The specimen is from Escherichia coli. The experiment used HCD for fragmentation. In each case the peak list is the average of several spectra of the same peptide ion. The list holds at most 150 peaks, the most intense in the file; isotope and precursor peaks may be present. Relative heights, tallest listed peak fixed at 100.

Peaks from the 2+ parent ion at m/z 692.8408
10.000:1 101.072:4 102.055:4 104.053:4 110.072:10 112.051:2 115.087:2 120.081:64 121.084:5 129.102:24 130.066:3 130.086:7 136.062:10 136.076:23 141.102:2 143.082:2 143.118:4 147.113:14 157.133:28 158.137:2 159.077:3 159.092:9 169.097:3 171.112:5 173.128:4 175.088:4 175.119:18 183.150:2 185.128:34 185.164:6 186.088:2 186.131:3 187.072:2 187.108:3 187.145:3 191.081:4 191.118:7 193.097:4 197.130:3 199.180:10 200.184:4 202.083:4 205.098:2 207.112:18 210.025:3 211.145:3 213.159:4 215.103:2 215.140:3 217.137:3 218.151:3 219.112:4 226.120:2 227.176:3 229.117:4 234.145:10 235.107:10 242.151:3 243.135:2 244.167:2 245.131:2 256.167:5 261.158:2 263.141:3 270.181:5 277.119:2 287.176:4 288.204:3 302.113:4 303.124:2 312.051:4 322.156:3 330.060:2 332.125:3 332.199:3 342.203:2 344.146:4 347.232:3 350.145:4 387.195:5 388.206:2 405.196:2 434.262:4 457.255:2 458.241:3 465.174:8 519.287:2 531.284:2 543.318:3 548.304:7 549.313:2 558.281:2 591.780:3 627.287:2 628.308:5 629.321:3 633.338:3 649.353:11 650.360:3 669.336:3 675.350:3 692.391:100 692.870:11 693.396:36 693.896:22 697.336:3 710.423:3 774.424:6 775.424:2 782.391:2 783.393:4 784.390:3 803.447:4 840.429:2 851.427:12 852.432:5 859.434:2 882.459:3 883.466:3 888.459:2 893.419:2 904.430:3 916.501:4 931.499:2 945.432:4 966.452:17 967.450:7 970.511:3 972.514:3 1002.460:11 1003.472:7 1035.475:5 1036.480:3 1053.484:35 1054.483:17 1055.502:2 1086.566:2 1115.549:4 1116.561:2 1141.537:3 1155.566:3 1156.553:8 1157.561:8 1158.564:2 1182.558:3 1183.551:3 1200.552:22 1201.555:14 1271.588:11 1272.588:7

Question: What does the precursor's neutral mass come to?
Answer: 1383.667 Da [(m/z − 1.00728) × 2].

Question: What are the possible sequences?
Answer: IAFSDW[Oxidation]TNSLSK [0.99]

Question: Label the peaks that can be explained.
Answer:
ion	m/z
imm. F	120.08
imm. F isotope	121.08
y1-H2O+	129.10
y1-NH3+	130.09
y1+	147.11
a2+	157.13
a2+ isotope	158.14
imm. W	159.09
b2+	185.13
b2+ isotope	186.13
internal AF-CO	191.12
internal NS	202.08
internal FS-CO	207.11
internal AF	219.11
y2+	234.15
internal FS	235.11
b3+	332.20
y3+	347.23
y4+	434.26
y5+	548.30
y5+ isotope	549.31
y10-H2O++	591.78
y11-H2O++	627.29
y6+	649.35
y6+ isotope	650.36
y7+	851.43
y7+ isotope	852.43
y8+	966.45
y8+ isotope	967.45
y9-H2O+	1035.48
y9-H2O+ isotope	1036.48
y9+	1053.48
y9+ isotope	1054.48
y9+ 2nd isotope	1055.50
y10+	1200.55
y10+ isotope	1201.56
y11+	1271.59
y11+ isotope	1272.59

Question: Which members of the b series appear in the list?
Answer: b2 and b3.